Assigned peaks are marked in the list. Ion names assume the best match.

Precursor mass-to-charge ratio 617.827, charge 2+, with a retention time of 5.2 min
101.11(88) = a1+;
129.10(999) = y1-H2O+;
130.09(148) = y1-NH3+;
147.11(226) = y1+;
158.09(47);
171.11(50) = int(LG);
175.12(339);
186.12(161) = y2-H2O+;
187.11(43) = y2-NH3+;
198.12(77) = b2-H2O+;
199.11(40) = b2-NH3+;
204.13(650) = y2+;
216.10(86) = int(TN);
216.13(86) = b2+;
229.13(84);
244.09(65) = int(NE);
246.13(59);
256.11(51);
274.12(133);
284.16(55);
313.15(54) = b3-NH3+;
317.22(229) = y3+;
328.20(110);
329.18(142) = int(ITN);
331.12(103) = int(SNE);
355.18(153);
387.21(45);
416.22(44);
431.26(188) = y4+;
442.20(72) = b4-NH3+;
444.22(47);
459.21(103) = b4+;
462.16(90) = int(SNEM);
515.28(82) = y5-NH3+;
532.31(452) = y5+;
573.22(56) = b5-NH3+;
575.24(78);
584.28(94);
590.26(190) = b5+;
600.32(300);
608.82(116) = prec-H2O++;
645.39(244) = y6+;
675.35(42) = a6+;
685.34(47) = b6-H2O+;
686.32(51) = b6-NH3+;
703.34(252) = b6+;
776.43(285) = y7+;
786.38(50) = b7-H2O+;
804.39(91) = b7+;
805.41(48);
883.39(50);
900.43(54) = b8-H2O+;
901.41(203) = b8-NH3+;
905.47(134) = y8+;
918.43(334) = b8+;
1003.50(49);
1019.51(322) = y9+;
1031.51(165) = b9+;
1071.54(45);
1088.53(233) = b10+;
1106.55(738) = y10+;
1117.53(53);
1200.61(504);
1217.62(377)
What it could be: {"KSNEMITNLGK": "99%"}
Modifications: none | Elemental formula: C51H91N15O18S | Backbone bonds with an ion: 10 of 10 | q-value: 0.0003

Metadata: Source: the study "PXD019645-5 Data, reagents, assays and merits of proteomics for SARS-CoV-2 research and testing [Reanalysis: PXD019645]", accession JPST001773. Proteins were proteolysed with trypsin. MS instrument: Orbitrap Fusion Lumos.